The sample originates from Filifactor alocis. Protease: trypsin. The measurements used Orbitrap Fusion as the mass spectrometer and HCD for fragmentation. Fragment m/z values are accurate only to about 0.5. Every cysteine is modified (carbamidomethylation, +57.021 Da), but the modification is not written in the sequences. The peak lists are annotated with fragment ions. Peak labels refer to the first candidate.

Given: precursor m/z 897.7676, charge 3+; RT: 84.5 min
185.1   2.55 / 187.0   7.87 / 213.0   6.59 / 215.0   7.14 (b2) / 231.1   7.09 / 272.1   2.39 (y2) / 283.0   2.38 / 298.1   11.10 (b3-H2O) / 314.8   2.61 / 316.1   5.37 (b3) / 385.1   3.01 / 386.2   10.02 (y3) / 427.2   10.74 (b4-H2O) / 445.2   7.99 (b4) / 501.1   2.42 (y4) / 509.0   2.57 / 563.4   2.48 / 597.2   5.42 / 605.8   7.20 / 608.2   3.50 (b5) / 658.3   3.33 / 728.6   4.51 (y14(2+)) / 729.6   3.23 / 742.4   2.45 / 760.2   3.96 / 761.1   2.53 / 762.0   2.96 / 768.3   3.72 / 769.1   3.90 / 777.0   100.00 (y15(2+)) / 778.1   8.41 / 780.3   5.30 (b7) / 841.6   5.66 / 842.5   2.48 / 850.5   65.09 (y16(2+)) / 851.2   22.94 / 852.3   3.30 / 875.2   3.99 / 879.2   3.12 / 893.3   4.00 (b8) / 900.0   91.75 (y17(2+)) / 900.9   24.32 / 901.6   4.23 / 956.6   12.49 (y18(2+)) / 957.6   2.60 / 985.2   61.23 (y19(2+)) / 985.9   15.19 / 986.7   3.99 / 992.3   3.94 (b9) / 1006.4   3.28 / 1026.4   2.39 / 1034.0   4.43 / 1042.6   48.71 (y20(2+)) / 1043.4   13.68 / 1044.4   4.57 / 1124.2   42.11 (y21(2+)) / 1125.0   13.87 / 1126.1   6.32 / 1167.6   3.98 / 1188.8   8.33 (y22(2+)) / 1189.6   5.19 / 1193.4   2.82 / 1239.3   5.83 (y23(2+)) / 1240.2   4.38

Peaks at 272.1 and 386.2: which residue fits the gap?
A difference of 114.1 is observed; it matches asparagine (N), residue mass 114.0.

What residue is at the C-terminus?
Arginine (R)

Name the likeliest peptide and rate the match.
DVTEYDGIVFPGGMPGATNLRDNPR
Match confidence: secure

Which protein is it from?
DJ-1 family protein (HMPREF0389_00673, D6GPQ0), residues 61 to 85.

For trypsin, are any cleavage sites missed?
Yes; the enzyme missed 1, after R21.

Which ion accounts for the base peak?
The peak at m/z 777.0 is y15(2+): the last 15 residues (PGGMPGATNLRDNPR), charge 2+.

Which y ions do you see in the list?
y2, y3, y4, y14, y15, y16, y17, y18, y19, y20, y21, y22 and y23.